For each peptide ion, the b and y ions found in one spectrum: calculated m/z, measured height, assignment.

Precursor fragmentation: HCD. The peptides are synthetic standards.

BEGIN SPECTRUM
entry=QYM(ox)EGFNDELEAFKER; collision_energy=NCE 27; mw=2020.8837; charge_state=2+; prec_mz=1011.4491
m/z (Th) | height | assignment
175.119 | 60 | y1
292.129 | 40 | b2
304.162 | 50 | y2
432.257 | 70 | y3
439.165 | 40 | b3
568.207 | 20 | b4
579.325 | 60 | y4
650.362 | 100 | y5
727.849 | 40 | y12 2+
779.405 | 70 | y6
792.370 | 20 | y13 2+
865.888 | 90 | y14 2+
892.489 | 50 | y7
947.420 | 30 | y15 2+
1021.531 | 80 | y8
1136.558 | 60 | y9
1250.601 | 100 | y10
1397.670 | 30 | y11
1454.691 | 80 | y12
1583.734 | 60 | y13
1730.769 | 20 | y14
END SPECTRUM

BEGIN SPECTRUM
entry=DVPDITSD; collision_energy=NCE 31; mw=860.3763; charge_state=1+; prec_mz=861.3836
m/z (Th) | height | assignment
215.103 | 15 | b2
221.077 | 10 | y2
312.155 | 5 | b3
322.124 | 9 | y3
435.209 | 8 | y4
540.266 | 11 | b5
641.314 | 5 | b6
647.288 | 100 | y6
END SPECTRUM

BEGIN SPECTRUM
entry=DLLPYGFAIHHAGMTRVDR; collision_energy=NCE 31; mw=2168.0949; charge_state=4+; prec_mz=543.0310
m/z (Th) | height | assignment
175.119 | 36 | y1
229.118 | 99 | b2
342.202 | 13 | b3
348.179 | 4 | y9 3+
389.214 | 1 | y3
393.865 | 11 | y10 3+
417.716 | 4 | y7 2+
453.235 | 11 | y8 2+
455.239 | 4 | y12 3+
504.261 | 5 | y13 3+
521.764 | 32 | y9 2+
523.269 | 49 | y14 3+
577.623 | 53 | y15 3+
590.294 | 43 | y10 2+
609.974 | 93 | y16 3+
646.836 | 23 | y11 2+
647.669 | 5 | y17 3+
682.354 | 38 | y12 2+
755.888 | 15 | y13 2+
777.404 | 2 | y6
784.399 | 100 | y14 2+
834.425 | 2 | y7
865.931 | 55 | y15 2+
905.462 | 2 | y8
END SPECTRUM

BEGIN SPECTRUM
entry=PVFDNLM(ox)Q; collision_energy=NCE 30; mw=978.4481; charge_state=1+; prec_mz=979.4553
m/z (Th) | height | assignment
147.076 | 26 | y1
197.128 | 53 | b2
294.112 | 100 | y2
407.196 | 28 | y3
459.224 | 89 | b4
573.267 | 88 | b5
686.351 | 97 | b6
END SPECTRUM

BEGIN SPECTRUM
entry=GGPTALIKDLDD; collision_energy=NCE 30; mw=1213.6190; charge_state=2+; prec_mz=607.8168
m/z (Th) | height | assignment
115.050 | 5 | b2
134.045 | 25 | y1
212.103 | 12 | b3
249.072 | 59 | y2
313.151 | 31 | b4
384.188 | 48 | b5
497.272 | 39 | b6
550.795 | 84 | y10 2+
605.278 | 100 | y5
610.356 | 15 | b7
718.362 | 93 | y6
831.446 | 87 | y7
853.478 | 20 | b9
902.483 | 58 | y8
966.562 | 26 | b10
1003.531 | 26 | y9
1081.589 | 5 | b11
1100.583 | 5 | y10
END SPECTRUM

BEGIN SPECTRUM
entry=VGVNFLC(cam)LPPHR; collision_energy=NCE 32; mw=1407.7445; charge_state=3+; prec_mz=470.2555
m/z (Th) | height | assignment
157.097 | 9 | b2
175.119 | 13 | y1
205.119 | 1 | y3 2+
253.645 | 15 | y4 2+
256.166 | 2 | b3
312.178 | 4 | y2
370.208 | 3 | b4
390.203 | 4 | y6 2+
409.231 | 25 | y3
446.745 | 2 | y7 2+
506.283 | 100 | y4
517.277 | 6 | b5
520.279 | 2 | y8 2+
577.300 | 3 | y9 2+
619.367 | 19 | y5
630.361 | 5 | b6
655.345 | 2 | y11 2+
779.398 | 33 | y6
790.392 | 2 | b7
892.482 | 14 | y7
1039.551 | 5 | y8
1153.594 | 2 | y9
END SPECTRUM

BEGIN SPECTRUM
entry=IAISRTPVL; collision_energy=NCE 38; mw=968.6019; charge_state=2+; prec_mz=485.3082
m/z (Th) | height | assignment
132.102 | 12 | y1
185.128 | 35 | b2
231.170 | 3 | y2
321.700 | 1 | b6 2+
328.223 | 15 | y3
385.245 | 1 | b4
429.271 | 4 | y4
541.346 | 5 | b5
585.372 | 6 | y5
642.393 | 9 | b6
672.404 | 68 | y6
785.488 | 100 | y7
838.515 | 10 | b8
856.525 | 83 | y8
END SPECTRUM

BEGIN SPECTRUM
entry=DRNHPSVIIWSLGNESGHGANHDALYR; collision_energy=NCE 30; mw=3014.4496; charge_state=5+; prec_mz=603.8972
m/z (Th) | height | assignment
175.119 | 18 | y1
262.122 | 3 | b4 2+
338.182 | 8 | y2
354.165 | 34 | b6 2+
386.178 | 3 | b3
387.698 | 4 | y6 2+
403.699 | 54 | b7 2+
404.195 | 25 | y11 3+
433.206 | 3 | y12 3+
451.266 | 6 | y3
460.241 | 96 | b8 2+
476.220 | 2 | y13 3+
508.749 | 12 | y9 2+
514.234 | 3 | y14 3+
516.783 | 57 | b9 2+
522.303 | 40 | y4
523.237 | 65 | b4
533.242 | 16 | y15 3+
570.936 | 12 | y16 3+
573.625 | 2 | b15 3+
577.279 | 25 | y10 2+
599.947 | 7 | y17 3+
605.789 | 18 | y11 2+
609.823 | 23 | b10 2+
637.330 | 33 | y5
649.305 | 54 | y12 2+
653.339 | 47 | b11 2+
661.973 | 9 | y18 3+
709.881 | 3 | b12 2+
713.827 | 20 | y13 2+
738.391 | 10 | b13 2+
770.848 | 27 | y14 2+
774.389 | 9 | y6
799.359 | 100 | y15 2+
806.390 | 21 | b7
855.901 | 26 | y16 2+
888.432 | 8 | y7
899.417 | 32 | y17 2+
919.474 | 23 | b8
959.469 | 10 | y8
992.456 | 10 | y18 2+
1016.491 | 23 | y9
1032.558 | 16 | b9
END SPECTRUM

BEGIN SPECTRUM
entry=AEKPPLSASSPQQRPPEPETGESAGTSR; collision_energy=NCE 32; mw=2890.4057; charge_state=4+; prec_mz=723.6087
m/z (Th) | height | assignment
175.119 | 4 | y1
201.087 | 10 | b2
262.151 | 3 | y2
329.182 | 2 | b3
354.170 | 2 | y7 2+
362.205 | 2 | b7 2+
363.199 | 3 | y3
397.724 | 4 | b8 2+
420.220 | 30 | y4
426.235 | 4 | b4
441.240 | 2 | b9 2+
491.257 | 20 | y5
493.263 | 1 | b14 3+
546.252 | 22 | y11 2+
578.289 | 40 | y6
597.312 | 1 | b12 2+
641.977 | 37 | y18 3+
659.299 | 1 | y13 2+
670.987 | 2 | y19 3+
707.332 | 12 | y7
707.826 | 7 | y14 2+
723.404 | 14 | b7
739.392 | 5 | b14 2+
764.353 | 30 | y8
785.876 | 10 | y15 2+
794.441 | 12 | b8
836.444 | 3 | b16 2+
843.745 | 4 | b25 3+
849.906 | 27 | y16 2+
855.084 | 7 | y25 3+
865.401 | 29 | y9
881.473 | 6 | b9
897.783 | 2 | y26 3+
900.966 | 21 | b17 2+
906.439 | 5 | b27 3+
913.935 | 14 | y17 2+
962.461 | 100 | y18 2+
968.505 | 13 | b10
994.444 | 8 | y10
1005.977 | 13 | y19 2+
1014.013 | 8 | b19 2+
1049.493 | 10 | y20 2+
1064.537 | 2 | b20 2+
1065.557 | 1 | b11
1085.012 | 2 | y21 2+
1091.496 | 14 | y11
1093.048 | 2 | b21 2+
1128.528 | 2 | y22 2+
1414.645 | 4 | y14
END SPECTRUM

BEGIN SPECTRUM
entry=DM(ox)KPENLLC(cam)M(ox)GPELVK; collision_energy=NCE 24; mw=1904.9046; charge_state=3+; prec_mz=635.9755
m/z (Th) | height | assignment
147.113 | 21 | y1
246.181 | 11 | y2
263.070 | 11 | b2
359.265 | 5 | y3
366.155 | 5 | b6 2+
391.165 | 5 | b3
395.212 | 5 | y7 2+
422.697 | 45 | b7 2+
475.228 | 45 | y8 2+
479.239 | 21 | b8 2+
531.770 | 18 | y9 2+
559.254 | 11 | b9 2+
585.361 | 13 | y5
588.312 | 5 | y10 2+
617.260 | 3 | b5
632.772 | 5 | b10 2+
642.382 | 45 | y6
731.303 | 18 | b6
758.381 | 8 | y13 2+
774.331 | 5 | b13 2+
789.417 | 42 | y7
822.428 | 11 | y14 2+
830.873 | 5 | b14 2+
844.387 | 63 | b7
880.407 | 5 | b15 2+
949.448 | 100 | y8
957.471 | 21 | b8
1062.532 | 13 | y9
1117.502 | 3 | b9
END SPECTRUM

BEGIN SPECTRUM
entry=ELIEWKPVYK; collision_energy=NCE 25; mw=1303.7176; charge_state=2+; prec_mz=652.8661
m/z (Th) | height | assignment
147.113 | 26 | y1
243.134 | 98 | b2
310.176 | 26 | y2
356.218 | 23 | b3
409.245 | 2 | y3
410.739 | 8 | y6 2+
475.261 | 15 | y7 2+
485.261 | 21 | b4
506.297 | 61 | y4
531.803 | 100 | y8 2+
588.345 | 25 | y9 2+
634.392 | 41 | y5
671.340 | 11 | b5
799.435 | 3 | b6
820.472 | 63 | y6
949.514 | 72 | y7
995.556 | 9 | b8
1062.598 | 36 | y8
1158.619 | 9 | b9
END SPECTRUM